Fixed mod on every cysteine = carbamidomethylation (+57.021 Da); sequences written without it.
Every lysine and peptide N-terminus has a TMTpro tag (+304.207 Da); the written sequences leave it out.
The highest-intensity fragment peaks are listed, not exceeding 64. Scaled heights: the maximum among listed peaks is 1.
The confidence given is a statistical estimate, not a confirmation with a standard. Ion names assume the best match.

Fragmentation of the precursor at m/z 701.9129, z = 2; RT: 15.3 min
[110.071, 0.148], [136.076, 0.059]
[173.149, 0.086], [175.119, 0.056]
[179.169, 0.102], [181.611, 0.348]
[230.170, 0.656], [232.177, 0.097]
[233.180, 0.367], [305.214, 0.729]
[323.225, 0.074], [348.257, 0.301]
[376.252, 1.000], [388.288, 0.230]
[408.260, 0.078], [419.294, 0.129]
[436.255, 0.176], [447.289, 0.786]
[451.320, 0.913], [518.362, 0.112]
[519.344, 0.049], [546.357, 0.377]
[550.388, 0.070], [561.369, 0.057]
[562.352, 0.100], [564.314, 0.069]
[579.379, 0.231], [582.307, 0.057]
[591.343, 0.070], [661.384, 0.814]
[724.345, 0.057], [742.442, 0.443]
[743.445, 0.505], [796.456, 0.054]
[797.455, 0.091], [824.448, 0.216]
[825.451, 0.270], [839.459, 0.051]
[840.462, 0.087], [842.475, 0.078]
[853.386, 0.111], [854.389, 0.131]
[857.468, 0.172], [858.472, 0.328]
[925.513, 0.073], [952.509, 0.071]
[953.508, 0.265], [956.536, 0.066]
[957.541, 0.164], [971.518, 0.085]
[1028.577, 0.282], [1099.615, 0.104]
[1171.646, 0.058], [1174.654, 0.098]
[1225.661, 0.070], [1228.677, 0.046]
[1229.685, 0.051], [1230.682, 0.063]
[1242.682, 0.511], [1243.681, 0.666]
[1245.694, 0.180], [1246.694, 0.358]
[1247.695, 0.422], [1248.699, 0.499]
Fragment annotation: 451.320 [y1], 579.379 [y2], 742.442 [y3], 857.468 [y4], 956.536 [y5], 376.252 [b1], 447.289 [b2], 546.357 [b3], 661.384 [b4], 824.448 [b5], 952.509 [b6], 561.369 [y2-H2O], 562.352 [y2-NH3], 839.459 [y4-H2O], 348.257 [a1], 419.294 [a2], 518.362 [a3], 796.456 [a5], 136.076 [immonium Y], 305.214 [cleaved tag]
Top candidate: AAVDYQK (confidence 99%)
Chemical formula: C51[13C]14H105N11[15N]4O18
Monoisotopic mass: 1401.8113 Da
Intensity explained: 44%
Bonds covered: 6 of 6
Protein: S-adenosylmethionine synthase isoform type-2 (MAT2A, P31153)
Neutral mass: 1401.811 Da

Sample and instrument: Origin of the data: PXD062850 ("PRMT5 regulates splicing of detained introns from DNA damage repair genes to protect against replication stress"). The biological source of the sample is Homo sapiens. Conditions of this sample: material: Merkel cell carcinoma cells. Cleavage enzyme: trypsin. Instrument used: Orbitrap Eclipse. Fragmentation used: HCD.